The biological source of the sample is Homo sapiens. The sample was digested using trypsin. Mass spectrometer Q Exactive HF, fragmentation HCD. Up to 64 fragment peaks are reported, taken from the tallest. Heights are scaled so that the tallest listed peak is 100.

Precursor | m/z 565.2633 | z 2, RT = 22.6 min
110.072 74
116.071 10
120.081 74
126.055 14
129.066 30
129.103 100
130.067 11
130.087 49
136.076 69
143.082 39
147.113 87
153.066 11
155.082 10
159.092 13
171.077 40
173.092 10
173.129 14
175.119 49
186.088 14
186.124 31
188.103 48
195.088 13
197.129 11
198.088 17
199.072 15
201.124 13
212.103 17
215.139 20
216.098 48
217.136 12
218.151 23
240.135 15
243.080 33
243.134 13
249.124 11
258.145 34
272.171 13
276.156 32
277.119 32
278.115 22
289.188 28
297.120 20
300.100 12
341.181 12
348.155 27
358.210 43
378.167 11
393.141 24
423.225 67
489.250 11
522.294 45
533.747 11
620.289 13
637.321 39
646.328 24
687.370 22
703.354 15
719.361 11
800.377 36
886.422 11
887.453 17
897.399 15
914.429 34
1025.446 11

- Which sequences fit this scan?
  * NTNYDVFEK	0.99

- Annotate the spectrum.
  129.103 = y1-H2O, 147.113 = y1, 120.081 = F immonium, 136.076 = Y immonium, 423.225 = y3, 130.087 = y1-NH3, 216.098 = b2, 188.103 = a2, 522.294 = y4, 637.321 = y5, 914.429 = y7, 258.145 = y2-H2O, 276.156 = y2, 277.119 = int FE, 393.141 = int NYD, 278.115 = int NY, 198.088 = b2-H2O, 199.072 = b2-NH3, 897.399 = y7-NH3, 620.289 = y5-NH3, 378.167 = int YDV, 249.124 = int FE-CO